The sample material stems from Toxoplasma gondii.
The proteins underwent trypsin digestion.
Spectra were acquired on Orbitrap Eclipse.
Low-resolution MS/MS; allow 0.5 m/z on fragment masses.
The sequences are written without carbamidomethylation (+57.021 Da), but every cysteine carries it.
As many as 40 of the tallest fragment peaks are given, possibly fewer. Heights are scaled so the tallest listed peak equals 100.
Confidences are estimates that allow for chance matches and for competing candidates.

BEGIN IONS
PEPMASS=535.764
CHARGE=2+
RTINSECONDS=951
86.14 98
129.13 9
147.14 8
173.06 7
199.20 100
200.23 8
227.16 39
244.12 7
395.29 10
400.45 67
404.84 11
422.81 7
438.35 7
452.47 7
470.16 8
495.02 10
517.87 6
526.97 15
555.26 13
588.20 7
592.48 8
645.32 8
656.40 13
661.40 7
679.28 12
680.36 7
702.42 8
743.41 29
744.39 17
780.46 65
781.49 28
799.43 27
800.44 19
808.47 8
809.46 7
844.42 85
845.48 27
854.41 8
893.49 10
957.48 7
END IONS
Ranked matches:
- LLTSTCTM(+15.99)K	99%
Calculated monoisotopic mass: 1069.5148 Da
Bond coverage: 7 of 8
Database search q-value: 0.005
Measured neutral mass: 1069.513 Da
Order taken from the database: T7-M8
Fragment ions:
y1-H2O: 129.13
y1: 147.14
a2: 199.20
b2: 227.16
y3: 395.29
y7(2+): 422.81
precursor-H2O(2+): 526.97
y4: 555.26
y5: 656.40
y6: 743.41
y6+i: 744.39
y7: 844.42
y7+i: 845.48
y8: 957.48